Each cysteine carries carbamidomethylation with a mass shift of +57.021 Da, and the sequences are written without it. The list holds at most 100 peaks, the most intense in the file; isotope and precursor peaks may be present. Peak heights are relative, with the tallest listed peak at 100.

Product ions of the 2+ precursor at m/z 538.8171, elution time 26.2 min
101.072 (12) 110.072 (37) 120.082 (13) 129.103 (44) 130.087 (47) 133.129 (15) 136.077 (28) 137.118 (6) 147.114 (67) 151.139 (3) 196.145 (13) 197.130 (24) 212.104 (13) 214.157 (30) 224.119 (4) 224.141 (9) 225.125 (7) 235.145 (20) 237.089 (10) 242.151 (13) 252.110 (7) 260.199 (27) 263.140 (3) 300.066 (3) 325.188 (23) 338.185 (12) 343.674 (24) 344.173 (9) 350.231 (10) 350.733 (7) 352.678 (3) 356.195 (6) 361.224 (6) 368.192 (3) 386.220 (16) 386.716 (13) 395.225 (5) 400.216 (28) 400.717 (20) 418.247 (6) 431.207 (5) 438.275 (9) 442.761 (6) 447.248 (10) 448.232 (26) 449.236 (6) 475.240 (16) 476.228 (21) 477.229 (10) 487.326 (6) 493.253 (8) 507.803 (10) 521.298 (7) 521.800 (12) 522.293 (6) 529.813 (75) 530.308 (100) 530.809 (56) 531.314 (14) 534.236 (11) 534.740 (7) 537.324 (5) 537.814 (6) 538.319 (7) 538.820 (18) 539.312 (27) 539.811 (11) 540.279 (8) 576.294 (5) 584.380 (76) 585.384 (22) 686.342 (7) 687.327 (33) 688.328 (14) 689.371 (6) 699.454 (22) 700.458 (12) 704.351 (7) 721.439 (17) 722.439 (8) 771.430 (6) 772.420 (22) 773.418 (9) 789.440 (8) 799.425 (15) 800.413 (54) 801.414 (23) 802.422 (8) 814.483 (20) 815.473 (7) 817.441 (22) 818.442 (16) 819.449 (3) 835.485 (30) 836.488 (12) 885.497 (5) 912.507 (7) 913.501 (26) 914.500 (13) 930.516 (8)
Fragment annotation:
  147.114 y_1 +K
  260.199 y_2 +I
  487.326 y_4 +NI
  584.380 y_5 +P
  721.439 y_6 +H
  361.224 y_6(2+)
  835.485 y_7 +N
  418.247 y_7(2+)
  242.151 b_2 +QL
  356.195 b_3 +N
  493.253 b_4 +H
  704.351 b_6 +PN
  352.678 b_6(2+)
  817.441 b_7 +I
  930.516 b_8 +I
  129.103 y_1-18
  130.087 y_1-17
  224.141 b_2-18
  225.125 b_2-17
  338.185 b_3-18
  475.240 b_4-18
  476.228 b_4-17
  686.342 b_6-18
  687.327 b_6-17
  343.674 b_6-18(2+)
  799.425 b_7-18
  800.413 b_7-17
  400.216 b_7-18(2+)
  912.507 b_8-18
  913.501 b_8-17
  101.072 a_1
  214.157 a_2
  789.440 a_7
  529.813 prec-18(2+)
  530.308 prec-17(2+)
  538.820 prec(2+)
  212.104 PN internal
  252.110 NH internal
  325.188 PNI internal
  438.275 PNII internal
  110.072 imm. H
  344.173 b_6-18(2+)+i
  400.717 b_7-18(2+)+i
  477.229 b_4-17+i
  530.809 prec-17(2+)+i
  531.314 prec-17(2+)+2i
  585.384 y_5+i
  688.328 b_6-17+i
  722.439 y_6+i
  801.414 b_7-17+i
  802.422 b_7-17+2i
  818.442 b_7+i
  819.449 b_7+2i
  836.488 y_7+i
  914.500 b_8-17+i
Assignment: QLNHPNIIK
Assignment confidence: firm
Modifications: none; Formula: C48H81N15O13; Mass error: +5.4 ppm

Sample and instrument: The analysed material came from Homo sapiens. Sample details: extract: whole proteome; method: triplex SILAC (light/medium/heavy), basic reversed-phase fractionation, Q Exactive; silac mix: light DMSO, medium lenalidomide 1 uM, heavy lenalidomide 10 uM; fraction: 23. The protease used was trypsin. MS2 fragmentation method: HCD.